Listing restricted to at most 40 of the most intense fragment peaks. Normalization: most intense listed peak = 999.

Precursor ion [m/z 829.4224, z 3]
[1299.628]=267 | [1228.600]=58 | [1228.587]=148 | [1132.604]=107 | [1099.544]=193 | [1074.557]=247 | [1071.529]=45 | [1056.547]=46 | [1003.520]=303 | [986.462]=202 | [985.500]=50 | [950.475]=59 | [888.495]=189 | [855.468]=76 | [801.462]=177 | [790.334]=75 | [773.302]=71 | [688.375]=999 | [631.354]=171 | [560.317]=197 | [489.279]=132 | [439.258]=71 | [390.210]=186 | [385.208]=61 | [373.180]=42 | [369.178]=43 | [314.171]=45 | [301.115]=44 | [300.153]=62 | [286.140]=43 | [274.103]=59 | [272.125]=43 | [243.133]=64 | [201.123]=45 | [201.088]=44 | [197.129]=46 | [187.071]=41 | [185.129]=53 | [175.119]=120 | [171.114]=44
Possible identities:
#1 GVN(+0.98)GAENFPVIEALADSLGAAVGASR - 90%
Calculated monoisotopic mass: 2485.2449 Da | Precursor error: +0.2 ppm | Share of listed intensity explained: 88% | Bond coverage: 16 of 25 | Observed mass: 2485.245 Da | Residues the ladder does not order: G1-N3, G4-F8, P9-V10, G23-S25
Ion assignments:
  171.11 int LG
  175.12 y1
  185.13 int AL
  187.07 int AD
  197.13 int PV
  201.09 int AE
  201.12 int SL
  243.13 int IE
  272.13 b3
  274.10 int ADS
  314.17 int IEA
  373.18 y4-NH3
  385.21 int EALA
  390.21 y4
  439.26 int PVIE
  489.28 y5
  560.32 y6
  631.35 y7
  688.38 y8
  790.33 b8
  801.46 y9
  888.50 y10
  985.50 y11-H2O
  986.46 b10
  1003.52 y11
  1056.55 y12-H2O
  1074.56 y12
  1099.54 b11
  1228.59 b12
  1299.63 b13

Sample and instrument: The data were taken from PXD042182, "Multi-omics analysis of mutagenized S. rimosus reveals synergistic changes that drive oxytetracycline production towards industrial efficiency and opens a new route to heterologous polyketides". The biological material was derived from Streptomyces rimosus subsp. rimosus. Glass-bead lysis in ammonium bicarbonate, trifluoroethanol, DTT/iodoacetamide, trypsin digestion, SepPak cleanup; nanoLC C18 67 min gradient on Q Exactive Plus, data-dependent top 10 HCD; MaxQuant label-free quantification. Recorded for this sample: material: cells. The proteins were cleaved with trypsin. Fragment m/z values are singly charged equivalents where a charge could be assigned, and as recorded otherwise.